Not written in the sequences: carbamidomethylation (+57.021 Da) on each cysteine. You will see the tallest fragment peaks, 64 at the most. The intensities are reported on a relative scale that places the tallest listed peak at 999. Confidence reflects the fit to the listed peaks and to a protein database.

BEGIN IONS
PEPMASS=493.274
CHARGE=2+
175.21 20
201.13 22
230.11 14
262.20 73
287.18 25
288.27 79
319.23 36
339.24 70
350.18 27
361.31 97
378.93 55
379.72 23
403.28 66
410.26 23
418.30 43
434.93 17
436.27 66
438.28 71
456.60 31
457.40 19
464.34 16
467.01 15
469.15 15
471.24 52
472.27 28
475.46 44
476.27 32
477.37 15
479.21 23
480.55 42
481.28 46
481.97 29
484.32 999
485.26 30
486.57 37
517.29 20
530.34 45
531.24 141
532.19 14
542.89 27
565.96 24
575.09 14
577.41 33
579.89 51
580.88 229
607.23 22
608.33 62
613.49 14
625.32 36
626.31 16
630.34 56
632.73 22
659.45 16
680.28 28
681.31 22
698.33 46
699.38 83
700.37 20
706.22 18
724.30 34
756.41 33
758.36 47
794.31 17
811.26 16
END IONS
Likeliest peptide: QVQVQDIR, probability 98%
Modified residues: none
Theoretical neutral mass: 984.5352 Da
Backbone bonds with an ion: 6 of 7
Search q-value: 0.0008
Neutral mass: 984.533 Da
Residues the ladder does not order: Q1-V2
Assignments: parent-H2O++ = 484.32, y4+ = 531.24, y2+ = 288.27, b4-NH3+ = 438.28, b3-NH3+ = 339.24, y3+ = 403.28, y5+ = 630.34, y6+ = 758.36, b6+ = 698.33, b6-H2O+ = 680.28, y1+ = 175.21, y4+ M+1 = 532.19

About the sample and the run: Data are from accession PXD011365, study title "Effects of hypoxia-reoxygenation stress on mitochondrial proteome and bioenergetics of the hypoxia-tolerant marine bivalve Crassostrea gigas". The sample derives from Magallana gigas. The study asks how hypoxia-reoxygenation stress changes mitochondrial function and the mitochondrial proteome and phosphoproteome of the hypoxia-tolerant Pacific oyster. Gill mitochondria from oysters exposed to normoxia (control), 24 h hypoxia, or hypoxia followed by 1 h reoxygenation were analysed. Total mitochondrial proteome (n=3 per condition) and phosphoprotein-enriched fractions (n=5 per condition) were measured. Sample conditions: material: gill mitochondria; extract: phosphoprotein-enriched mitochondrial proteins. The proteins were cleaved with trypsin. MS2 resolution: low (0.5 m/z tolerance).